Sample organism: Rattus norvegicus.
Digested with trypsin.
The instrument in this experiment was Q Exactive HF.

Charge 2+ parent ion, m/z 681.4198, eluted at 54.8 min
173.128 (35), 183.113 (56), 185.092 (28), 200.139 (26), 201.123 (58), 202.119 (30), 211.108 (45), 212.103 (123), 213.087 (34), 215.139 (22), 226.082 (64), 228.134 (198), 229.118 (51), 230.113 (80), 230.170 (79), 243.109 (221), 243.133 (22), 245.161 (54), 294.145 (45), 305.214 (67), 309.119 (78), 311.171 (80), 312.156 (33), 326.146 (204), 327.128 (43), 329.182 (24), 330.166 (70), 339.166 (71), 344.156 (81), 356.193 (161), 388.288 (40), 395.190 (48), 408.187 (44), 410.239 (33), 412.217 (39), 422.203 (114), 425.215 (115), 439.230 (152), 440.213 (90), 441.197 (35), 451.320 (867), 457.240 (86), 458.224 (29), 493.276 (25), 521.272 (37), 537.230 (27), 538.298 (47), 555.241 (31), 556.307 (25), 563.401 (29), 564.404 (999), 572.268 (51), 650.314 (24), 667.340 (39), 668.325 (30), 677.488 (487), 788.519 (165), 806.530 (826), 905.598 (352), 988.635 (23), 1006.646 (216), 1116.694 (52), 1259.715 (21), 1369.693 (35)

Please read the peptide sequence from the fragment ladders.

Precursor (2+) at m/z 681.4198: neutral mass 1360.825 Da.

Beginning at water plus a proton (19.018), read the y ions from the C-terminus:
y1 451.320: +432.302 = K(+304.21)
y2 564.404: +113.084 = L/I
y3 677.488: +113.084 = L/I
y4 806.530: +129.042 = E
y5 905.598: +99.068 = V
y6 1006.646: +101.048 = T
Intact peptide (MH+) less the final y ion: 355.19 = a stretch that the mass alone does not identify

Take a proton (1.007) as the start and read the b series from the N-terminus:
b2 228.134: +227.127 = possibly A + R, or L/I + N, or Q + V (order not shown)
b3 356.193: +128.059 = Q
b4 457.240: +101.047 = T
b5 556.307: +99.067 = V

These singly charged ions give only part of the sequence: <gap 227.127>QTVELLK[+304.2071]. Mass does not tell L from I, so L stands for either.

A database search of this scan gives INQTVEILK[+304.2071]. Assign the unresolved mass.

- IN: calculated 227.127, observed 227.127
Its calculated mass is 1360.825 Da, and the precursor gives 1360.825.

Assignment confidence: 0.99
Labelled peaks:
m/z 451.320: y1
m/z 564.404: y2
m/z 677.488: y3
m/z 806.530: y4
m/z 905.598: y5
m/z 1006.646: y6
m/z 228.134: b2
m/z 356.193: b3
m/z 457.240: b4
m/z 556.307: b5
m/z 788.519: y4-H2O
m/z 988.635: y6-H2O
m/z 1116.694: y7-H2O
m/z 211.108: b2-NH3
m/z 339.166: b3-NH3
m/z 439.230: b4-H2O
m/z 440.213: b4-NH3
m/z 538.298: b5-H2O
m/z 667.340: b6-H2O
m/z 668.325: b6-NH3
m/z 200.139: a2
m/z 173.128: int(TV-CO)
m/z 183.113: int(TV-H2O)
m/z 201.123: int(TV)
m/z 202.119: int(QT-CO)
m/z 212.103: int(QT-H2O)
m/z 215.139: int(EI-CO)
m/z 229.118: int(VE)
m/z 230.113: int(QT)
m/z 243.109: int(NQ)
m/z 243.133: int(EI)
m/z 311.171: int(QTV-H2O)
m/z 312.156: int(TVE-H2O)
m/z 326.146: int(NQT-H2O)
m/z 329.182: int(QTV)
m/z 330.166: int(TVE)
m/z 344.156: int(NQT)
m/z 458.224: int(QTVE)
m/z 305.214: whole tag